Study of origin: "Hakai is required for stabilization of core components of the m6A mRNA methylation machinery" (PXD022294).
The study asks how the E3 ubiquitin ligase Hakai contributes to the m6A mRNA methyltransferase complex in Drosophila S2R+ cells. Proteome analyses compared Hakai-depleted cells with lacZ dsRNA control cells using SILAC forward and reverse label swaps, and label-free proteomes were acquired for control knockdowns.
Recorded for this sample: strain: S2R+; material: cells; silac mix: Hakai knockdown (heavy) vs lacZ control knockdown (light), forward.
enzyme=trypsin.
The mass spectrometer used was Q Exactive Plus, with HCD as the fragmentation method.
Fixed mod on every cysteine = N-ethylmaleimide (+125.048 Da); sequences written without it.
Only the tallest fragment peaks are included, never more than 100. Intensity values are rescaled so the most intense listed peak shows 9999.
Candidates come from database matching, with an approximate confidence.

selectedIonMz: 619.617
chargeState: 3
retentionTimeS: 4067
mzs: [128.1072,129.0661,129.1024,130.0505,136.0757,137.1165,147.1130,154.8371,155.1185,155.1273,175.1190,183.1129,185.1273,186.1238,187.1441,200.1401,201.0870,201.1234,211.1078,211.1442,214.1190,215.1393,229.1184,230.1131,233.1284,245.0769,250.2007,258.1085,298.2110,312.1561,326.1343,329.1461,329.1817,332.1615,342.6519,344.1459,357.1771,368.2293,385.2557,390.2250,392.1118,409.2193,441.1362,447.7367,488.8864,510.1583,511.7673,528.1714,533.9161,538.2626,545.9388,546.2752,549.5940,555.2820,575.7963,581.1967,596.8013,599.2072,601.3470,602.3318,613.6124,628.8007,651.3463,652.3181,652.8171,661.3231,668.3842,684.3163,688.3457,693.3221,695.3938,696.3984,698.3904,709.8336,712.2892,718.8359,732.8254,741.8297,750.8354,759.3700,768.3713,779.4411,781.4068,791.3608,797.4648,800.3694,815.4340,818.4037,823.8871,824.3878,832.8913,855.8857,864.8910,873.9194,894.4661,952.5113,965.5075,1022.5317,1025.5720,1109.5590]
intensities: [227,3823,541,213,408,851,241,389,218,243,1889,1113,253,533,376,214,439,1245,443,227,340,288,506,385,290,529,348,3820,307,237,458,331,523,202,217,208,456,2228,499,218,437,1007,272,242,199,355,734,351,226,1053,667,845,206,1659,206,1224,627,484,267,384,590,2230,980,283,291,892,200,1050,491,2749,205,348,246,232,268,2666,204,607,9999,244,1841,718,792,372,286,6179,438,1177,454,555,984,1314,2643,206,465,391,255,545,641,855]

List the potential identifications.
GAEVDEM(ox)SGADKLESFR (99%)

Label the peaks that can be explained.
{"175.1190": "y1", "409.2193": "y3", "538.2626": "y4", "651.3463": "y5", "779.4411": "y6", "390.2250": "y6^2+", "894.4661": "y7", "447.7367": "y7^2+", "965.5075": "y8", "1022.5317": "y9", "511.7673": "y9^2+", "1109.5590": "y10", "555.2820": "y10^2+", "628.8007": "y11^2+", "693.3221": "y12^2+", "750.8354": "y13^2+", "800.3694": "y14^2+", "533.9161": "y14^3+", "864.8910": "y15^2+", "129.0661": "b2", "258.1085": "b3", "357.1771": "b4", "546.2752": "y10-18^2+", "596.8013": "y11-64^2+", "661.3231": "y12-64^2+", "684.3163": "y12-18^2+", "718.8359": "y13-64^2+", "741.8297": "y13-18^2+", "768.3713": "y14-64^2+", "791.3608": "y14-18^2+", "832.8913": "y15-64^2+", "855.8857": "y15-18^2+", "230.1131": "a3", "329.1817": "a4", "613.6124": "precursor-18^3+", "201.0870": "int. AE", "201.1234": "int. EV-28", "211.1078": "int. EV-18", "229.1184": "int. EV", "245.0769": "int. DE", "326.1343": "int. EVD-18", "344.1459": "int. EVD", "392.1118": "int. DEM(ox)"}